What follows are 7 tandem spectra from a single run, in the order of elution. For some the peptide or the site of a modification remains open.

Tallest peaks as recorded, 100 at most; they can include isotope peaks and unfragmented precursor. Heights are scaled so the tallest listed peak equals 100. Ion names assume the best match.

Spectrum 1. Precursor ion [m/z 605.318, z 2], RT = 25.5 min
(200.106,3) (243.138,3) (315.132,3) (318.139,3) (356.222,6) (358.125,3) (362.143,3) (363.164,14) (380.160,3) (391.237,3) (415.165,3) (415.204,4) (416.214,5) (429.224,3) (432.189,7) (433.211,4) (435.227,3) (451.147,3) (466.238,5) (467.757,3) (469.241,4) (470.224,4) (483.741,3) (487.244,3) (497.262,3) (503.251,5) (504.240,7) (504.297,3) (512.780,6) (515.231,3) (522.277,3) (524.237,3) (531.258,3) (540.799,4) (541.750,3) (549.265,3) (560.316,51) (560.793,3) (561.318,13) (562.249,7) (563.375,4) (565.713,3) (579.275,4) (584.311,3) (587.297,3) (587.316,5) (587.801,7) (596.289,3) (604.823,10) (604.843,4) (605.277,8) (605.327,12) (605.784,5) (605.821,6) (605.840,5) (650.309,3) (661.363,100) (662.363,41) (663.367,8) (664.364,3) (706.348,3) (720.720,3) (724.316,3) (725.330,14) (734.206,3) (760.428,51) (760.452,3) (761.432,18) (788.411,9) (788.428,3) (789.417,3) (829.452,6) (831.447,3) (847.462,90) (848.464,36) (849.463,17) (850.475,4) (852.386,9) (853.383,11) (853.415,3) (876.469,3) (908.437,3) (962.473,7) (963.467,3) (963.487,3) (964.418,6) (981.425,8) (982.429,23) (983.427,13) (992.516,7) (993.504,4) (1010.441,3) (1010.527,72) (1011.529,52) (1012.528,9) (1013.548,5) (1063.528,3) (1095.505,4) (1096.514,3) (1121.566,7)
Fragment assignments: y6 = 560.316 | y7 = 661.363 | y8 = 760.428 | y9 = 847.462 | y10 = 1010.527 | b2 = 200.106 | b3 = 363.164 | b5 = 549.265 | b6 = 650.309 | y9-H2O = 829.452 | y10-H2O = 992.516 | y10-NH3 = 993.504 | y10-NH3++ = 497.262 | y11-NH3 = 1121.566 | y11-H2O++ = 560.793 | b4-H2O = 432.189 | b5-H2O = 531.258 | y6 isotope = 561.318 | y7 isotope = 662.363 | y7 2nd isotope = 663.367 | y8 isotope = 761.432 | y9 isotope = 848.464 | y9 2nd isotope = 849.463 | y10 isotope = 1011.529 | y10 2nd isotope = 1012.528
Proposed sequence: AQYSVTGSAVAR (0.90)

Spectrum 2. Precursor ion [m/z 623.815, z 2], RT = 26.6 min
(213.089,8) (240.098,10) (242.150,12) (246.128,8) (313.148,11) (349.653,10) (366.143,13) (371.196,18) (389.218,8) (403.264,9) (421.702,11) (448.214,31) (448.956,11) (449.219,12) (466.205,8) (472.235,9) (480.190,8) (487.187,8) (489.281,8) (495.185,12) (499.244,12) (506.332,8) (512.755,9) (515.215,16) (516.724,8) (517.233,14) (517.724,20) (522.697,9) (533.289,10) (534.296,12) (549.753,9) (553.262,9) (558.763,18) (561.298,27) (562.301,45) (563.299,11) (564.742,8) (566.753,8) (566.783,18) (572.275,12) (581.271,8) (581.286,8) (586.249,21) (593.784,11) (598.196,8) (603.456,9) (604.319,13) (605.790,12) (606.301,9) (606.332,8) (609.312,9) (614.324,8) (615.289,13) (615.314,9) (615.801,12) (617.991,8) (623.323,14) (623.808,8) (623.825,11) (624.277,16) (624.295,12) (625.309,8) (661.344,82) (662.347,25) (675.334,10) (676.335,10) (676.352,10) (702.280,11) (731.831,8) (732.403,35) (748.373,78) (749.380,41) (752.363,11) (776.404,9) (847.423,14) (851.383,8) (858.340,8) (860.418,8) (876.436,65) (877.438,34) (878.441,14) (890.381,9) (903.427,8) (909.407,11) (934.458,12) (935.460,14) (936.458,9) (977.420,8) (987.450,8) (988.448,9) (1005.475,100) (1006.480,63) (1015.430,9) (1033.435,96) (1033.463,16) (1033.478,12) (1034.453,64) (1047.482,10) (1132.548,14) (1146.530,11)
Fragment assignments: y4 = 533.289 | y5 = 604.319 | y6 = 661.344 | y7 = 748.373 | y8 = 876.436 | y9 = 1005.475 | b2 = 242.150 | b3 = 371.196 | b4 = 499.244 | y9-H2O = 987.450 | y9-NH3 = 988.448 | y10-NH3++ = 558.763 | p-NH3++ = 615.289 | y6 isotope = 662.347 | y7 isotope = 749.380 | y8 isotope = 877.438 | y8 2nd isotope = 878.441 | y9 isotope = 1006.480
Proposed sequence: LQEQSGAMNIR (0.99)

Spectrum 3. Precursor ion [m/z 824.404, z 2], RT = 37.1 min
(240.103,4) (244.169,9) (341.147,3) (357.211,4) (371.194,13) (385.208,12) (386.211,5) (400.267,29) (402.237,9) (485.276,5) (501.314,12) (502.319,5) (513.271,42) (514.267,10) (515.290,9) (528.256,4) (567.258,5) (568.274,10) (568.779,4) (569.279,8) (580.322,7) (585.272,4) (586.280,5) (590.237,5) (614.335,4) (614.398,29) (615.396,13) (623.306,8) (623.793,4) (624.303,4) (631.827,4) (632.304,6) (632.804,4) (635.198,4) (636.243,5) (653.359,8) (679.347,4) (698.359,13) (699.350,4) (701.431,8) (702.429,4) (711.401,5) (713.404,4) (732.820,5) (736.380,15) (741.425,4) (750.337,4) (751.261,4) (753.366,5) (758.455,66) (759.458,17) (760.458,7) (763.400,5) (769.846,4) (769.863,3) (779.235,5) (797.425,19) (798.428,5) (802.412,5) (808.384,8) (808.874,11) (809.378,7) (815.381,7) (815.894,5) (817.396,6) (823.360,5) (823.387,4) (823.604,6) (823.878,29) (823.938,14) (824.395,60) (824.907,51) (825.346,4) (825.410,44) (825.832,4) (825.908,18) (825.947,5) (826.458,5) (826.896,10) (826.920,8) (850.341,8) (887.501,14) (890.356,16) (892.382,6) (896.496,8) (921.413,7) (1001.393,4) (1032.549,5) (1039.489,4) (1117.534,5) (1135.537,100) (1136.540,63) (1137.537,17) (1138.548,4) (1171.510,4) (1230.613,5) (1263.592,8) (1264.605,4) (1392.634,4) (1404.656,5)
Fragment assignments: y2 = 244.169 | y3 = 400.267 | y4 = 501.314 | y5 = 614.398 | y6 = 701.431 | y7 = 758.455 | y8 = 887.501 | y10 = 1135.537 | y10++ = 568.274 | y11 = 1263.592 | y11++ = 632.304 | y12 = 1392.634 | y13++ = 753.366 | b4 = 385.208 | b5 = 513.271 | b8 = 890.356 | b13 = 1404.656 | y7-NH3 = 741.425 | y10-H2O = 1117.534 | y11-H2O++ = 623.306 | y11-NH3++ = 623.793 | a4 = 357.211 | a5 = 485.276 | p-NH3++ = 815.894 | internal LEQ = 371.194 | b4 isotope = 386.211 | y4 isotope = 502.319 | y10++ isotope = 568.779 | y11++ isotope = 632.804 | y6 isotope = 702.429 | y7 isotope = 759.458 | y7 2nd isotope = 760.458 | y10 isotope = 1136.540 | y10 2nd isotope = 1137.537 | y10 3rd isotope = 1138.548 | y11 isotope = 1264.605
Proposed sequence: AALEQPC[Trioxidation]EGSLTRPK (0.90)

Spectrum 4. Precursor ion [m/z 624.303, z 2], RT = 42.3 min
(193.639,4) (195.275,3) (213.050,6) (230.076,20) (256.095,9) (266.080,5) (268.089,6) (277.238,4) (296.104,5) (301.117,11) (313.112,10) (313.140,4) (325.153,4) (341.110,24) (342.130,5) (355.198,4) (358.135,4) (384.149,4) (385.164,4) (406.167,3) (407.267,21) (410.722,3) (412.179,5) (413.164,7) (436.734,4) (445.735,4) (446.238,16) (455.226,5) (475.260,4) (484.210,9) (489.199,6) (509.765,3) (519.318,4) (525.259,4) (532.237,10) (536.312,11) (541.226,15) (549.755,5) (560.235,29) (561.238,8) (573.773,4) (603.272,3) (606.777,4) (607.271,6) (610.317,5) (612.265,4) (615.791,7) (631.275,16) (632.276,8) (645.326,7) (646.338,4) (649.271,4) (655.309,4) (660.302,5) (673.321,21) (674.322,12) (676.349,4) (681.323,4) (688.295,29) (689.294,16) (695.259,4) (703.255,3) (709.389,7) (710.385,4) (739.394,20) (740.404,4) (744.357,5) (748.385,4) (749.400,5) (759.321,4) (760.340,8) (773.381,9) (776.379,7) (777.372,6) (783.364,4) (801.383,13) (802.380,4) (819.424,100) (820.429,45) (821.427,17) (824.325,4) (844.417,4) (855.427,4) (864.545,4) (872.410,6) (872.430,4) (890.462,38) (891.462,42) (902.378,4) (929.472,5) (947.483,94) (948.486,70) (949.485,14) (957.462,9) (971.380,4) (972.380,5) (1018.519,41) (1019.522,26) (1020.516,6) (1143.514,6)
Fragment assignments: y3 = 407.267 | y4 = 536.312 | y6 = 748.385 | y7 = 819.424 | y8 = 890.462 | y8++ = 445.735 | y9 = 947.483 | y10 = 1018.519 | y10++ = 509.765 | b2 = 230.076 | b3 = 301.117 | b4 = 358.135 | y8-H2O++ = 436.734 | y9-H2O = 929.472 | b2-NH3 = 213.050 | b4-NH3 = 341.110 | b8-NH3 = 695.259 | b10-NH3 = 971.380 | p-NH3++ = 615.791 | internal T[Dehydrated]EE = 342.130 | internal AT[Dehydrated]EE = 413.164 | internal T[Dehydrated]EEF = 489.199 | y7 isotope = 820.429 | y7 2nd isotope = 821.427 | y8 isotope = 891.462 | y9 isotope = 948.486 | y9 2nd isotope = 949.485 | b10-NH3 isotope = 972.380 | y10 isotope = 1019.522 | y10 2nd isotope = 1020.516
Proposed sequence: DNAGAAT[Dehydrated]EEFIK (0.55) / DNAGAATE[Dehydrated]EFIK (0.30)
Positional isomers that this scan does not fully resolve.

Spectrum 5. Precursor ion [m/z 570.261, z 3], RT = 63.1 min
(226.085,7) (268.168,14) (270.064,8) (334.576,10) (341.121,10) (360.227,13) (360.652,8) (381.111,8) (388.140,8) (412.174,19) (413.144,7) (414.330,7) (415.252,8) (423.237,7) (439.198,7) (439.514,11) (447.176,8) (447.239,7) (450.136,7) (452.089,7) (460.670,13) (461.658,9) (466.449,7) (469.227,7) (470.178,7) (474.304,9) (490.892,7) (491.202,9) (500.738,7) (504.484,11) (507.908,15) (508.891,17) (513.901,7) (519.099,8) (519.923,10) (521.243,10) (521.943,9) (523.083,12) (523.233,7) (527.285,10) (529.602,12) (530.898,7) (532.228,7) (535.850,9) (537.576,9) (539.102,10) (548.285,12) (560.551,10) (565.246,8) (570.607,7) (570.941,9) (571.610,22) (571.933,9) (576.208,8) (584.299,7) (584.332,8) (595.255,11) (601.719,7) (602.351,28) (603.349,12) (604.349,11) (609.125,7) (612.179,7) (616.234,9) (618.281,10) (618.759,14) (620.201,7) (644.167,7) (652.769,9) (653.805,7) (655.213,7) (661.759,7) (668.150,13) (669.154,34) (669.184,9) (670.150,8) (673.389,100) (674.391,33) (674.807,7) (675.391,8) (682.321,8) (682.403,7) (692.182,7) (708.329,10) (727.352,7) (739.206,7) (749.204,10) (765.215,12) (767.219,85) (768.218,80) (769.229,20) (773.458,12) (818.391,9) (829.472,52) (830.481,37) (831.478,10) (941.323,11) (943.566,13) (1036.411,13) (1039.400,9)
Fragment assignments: y3 = 360.227 | y5 = 602.351 | y6 = 673.389 | y8 = 829.472 | y8++ = 415.252 | b4 = 539.102 | b5 = 668.150 | b6 = 767.219 | b9 = 1036.411 | y5-H2O = 584.332 | b6-H2O = 749.204 | y5 isotope = 603.349 | y6 isotope = 674.391 | y6 2nd isotope = 675.391 | b6 isotope = 768.218 | y8 isotope = 830.481 | y8 2nd isotope = 831.478
Proposed sequence: NENQEVIGVAELVNK and an iron(III) ion in place of three protons (+52.911 Da), position not fixed by the fragments (0.90)

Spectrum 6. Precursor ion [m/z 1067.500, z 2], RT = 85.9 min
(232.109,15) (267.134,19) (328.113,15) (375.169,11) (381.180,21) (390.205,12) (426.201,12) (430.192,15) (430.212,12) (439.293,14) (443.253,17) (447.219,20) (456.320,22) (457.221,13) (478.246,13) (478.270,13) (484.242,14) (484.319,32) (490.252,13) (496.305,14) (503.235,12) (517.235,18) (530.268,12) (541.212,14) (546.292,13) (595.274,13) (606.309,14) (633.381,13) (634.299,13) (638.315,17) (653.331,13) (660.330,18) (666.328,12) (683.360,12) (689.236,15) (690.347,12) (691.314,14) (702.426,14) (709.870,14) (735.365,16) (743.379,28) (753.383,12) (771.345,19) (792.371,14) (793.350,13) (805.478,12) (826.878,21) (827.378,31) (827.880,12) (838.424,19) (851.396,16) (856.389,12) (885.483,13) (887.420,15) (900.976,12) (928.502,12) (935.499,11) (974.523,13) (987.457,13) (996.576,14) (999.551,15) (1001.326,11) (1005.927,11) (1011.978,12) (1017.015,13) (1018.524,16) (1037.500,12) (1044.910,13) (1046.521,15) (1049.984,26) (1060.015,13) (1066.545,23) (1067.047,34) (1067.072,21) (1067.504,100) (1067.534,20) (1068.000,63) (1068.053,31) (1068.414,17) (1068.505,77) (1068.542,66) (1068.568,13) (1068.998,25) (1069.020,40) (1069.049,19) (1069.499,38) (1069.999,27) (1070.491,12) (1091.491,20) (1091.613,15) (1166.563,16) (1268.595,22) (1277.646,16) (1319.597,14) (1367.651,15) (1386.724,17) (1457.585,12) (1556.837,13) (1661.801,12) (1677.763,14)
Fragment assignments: no ion series assigned
Proposed sequence: unknown

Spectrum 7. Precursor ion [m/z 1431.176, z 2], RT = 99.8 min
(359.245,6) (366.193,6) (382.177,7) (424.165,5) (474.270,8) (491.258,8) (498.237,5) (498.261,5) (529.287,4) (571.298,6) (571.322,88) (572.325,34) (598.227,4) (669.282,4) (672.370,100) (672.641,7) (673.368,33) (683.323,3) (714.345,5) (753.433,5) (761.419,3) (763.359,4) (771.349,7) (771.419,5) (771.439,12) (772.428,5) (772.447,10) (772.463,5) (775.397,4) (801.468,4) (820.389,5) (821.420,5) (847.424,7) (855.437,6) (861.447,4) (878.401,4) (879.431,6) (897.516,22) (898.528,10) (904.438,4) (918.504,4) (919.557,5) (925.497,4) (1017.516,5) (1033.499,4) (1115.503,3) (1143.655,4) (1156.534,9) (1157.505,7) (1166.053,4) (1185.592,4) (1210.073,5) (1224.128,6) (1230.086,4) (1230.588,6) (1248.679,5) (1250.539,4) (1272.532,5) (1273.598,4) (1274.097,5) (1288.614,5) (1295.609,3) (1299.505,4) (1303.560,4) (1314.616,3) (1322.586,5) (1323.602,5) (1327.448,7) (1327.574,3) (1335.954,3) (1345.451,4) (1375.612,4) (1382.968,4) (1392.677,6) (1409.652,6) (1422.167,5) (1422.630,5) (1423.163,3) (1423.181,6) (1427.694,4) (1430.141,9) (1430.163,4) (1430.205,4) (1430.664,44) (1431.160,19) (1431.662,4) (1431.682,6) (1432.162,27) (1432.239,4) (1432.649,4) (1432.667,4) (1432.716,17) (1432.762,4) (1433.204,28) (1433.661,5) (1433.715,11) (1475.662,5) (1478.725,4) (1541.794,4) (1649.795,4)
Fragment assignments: y3 = 359.245 | y4 = 474.270 | y5 = 571.322 | y6 = 672.370 | y7 = 771.439 | y8 = 918.504 | y10 = 1156.534 | y13 = 1427.694 | y13++ = 714.345 | y23++ = 1230.086 | y24++ = 1273.598 | b8 = 878.401 | b12 = 1250.539 | y7-H2O = 753.433 | y13-H2O = 1409.652 | y16-NH3++ = 847.424 | b13-H2O = 1303.560 | p-H2O++ = 1422.167 | y5 isotope = 572.325 | y6 isotope = 673.368 | y7 isotope = 772.447 | y23++ isotope = 1230.588 | y24++ isotope = 1274.097
Proposed sequence: DLSSPSQYDTGVALTGLSC[Trioxidation]FVTPDLAR (0.85)

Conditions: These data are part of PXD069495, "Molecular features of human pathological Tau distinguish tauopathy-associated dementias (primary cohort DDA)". The sample originates from Homo sapiens. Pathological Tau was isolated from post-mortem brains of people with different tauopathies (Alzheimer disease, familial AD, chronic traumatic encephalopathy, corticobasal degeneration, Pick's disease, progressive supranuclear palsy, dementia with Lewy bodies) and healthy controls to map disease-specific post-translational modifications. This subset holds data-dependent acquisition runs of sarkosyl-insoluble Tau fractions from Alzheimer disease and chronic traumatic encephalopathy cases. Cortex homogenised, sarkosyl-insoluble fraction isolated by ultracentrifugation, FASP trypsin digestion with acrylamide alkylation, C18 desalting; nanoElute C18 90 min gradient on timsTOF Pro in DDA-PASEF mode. The sample: material: cerebral cortex; clinical group: chronic traumatic encephalopathy; extract: sarkosyl-insoluble fraction. The digesting enzyme was trypsin. Spectrometer: timsTOF Pro.